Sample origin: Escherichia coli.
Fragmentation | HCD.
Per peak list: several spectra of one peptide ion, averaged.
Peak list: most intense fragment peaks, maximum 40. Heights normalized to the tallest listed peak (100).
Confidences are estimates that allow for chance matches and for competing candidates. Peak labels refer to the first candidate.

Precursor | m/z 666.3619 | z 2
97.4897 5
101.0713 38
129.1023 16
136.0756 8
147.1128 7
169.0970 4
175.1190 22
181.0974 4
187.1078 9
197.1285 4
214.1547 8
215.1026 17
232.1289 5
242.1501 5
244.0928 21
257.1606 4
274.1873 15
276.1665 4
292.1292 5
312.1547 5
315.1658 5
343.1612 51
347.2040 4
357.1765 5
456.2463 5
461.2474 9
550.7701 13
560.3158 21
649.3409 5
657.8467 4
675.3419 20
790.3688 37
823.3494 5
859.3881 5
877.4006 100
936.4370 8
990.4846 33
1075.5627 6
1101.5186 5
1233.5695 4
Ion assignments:
* 147.11 = y1
* 1075.56 = y10
* 257.16 = b2
* 129.10 = y1-H2O
* 657.85 = p-NH3^2
* 101.07 = immonium Q
Top candidate: KQATQGDELTIK (0.60)